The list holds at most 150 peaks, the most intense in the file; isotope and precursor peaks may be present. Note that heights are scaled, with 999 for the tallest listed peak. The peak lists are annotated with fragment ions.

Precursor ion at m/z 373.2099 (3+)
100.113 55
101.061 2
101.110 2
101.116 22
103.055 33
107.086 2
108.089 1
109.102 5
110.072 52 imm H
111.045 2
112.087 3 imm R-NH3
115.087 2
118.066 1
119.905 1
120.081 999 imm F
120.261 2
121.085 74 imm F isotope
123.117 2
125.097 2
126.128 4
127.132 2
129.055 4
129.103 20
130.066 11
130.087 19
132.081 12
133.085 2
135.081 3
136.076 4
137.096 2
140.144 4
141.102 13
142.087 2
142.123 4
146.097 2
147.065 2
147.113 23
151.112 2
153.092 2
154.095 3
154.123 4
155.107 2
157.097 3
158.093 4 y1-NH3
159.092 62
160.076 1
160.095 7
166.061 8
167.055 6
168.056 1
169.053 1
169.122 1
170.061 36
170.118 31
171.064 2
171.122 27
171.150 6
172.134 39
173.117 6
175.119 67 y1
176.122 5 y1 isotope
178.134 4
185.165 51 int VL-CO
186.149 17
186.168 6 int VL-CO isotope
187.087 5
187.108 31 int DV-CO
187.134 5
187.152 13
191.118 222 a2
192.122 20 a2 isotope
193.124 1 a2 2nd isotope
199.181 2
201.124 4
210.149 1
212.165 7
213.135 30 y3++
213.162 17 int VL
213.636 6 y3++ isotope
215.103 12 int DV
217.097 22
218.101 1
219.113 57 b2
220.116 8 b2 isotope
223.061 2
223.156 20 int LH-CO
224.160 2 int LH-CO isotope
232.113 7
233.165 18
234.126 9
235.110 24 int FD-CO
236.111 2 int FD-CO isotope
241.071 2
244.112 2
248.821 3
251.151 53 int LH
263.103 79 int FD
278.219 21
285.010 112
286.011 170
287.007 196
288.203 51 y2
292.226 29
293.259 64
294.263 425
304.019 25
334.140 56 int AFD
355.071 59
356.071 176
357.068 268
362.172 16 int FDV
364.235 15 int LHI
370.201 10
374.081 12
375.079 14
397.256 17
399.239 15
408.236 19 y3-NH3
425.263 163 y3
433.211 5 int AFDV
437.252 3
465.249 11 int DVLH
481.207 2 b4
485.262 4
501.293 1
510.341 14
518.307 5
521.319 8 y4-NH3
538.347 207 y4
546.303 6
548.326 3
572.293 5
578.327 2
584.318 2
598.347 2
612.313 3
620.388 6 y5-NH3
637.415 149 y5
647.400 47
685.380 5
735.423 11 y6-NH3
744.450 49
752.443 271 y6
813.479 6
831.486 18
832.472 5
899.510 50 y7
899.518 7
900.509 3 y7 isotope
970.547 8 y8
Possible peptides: {"FAFDVLHIR": 0.99}
PTMs: none | Mass error: -0.1 ppm | Explained intensity: 54% | Backbone bonds with an ion: 8 of 8 | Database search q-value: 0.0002 | Protein: DUF155 domain-containing protein (Tb11.02.1180, Q386E2) | Protein positions: 256-264 | Organism: Trypanosoma brucei | Observed mass: 1116.608 Da | Order not shown by the fragments: none

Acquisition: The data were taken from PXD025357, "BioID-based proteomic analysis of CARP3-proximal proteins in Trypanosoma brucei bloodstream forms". The sample was taken from Trypanosoma brucei. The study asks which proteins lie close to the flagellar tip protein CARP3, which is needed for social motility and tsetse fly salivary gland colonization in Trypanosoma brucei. Conditions of this sample: material: cells; time: bloodstream form. Enzyme: trypsin. The spectra were recorded on Q Exactive. The peak lists were processed by MaxQuant, which moves fragments of known charge to their 1+ m/z.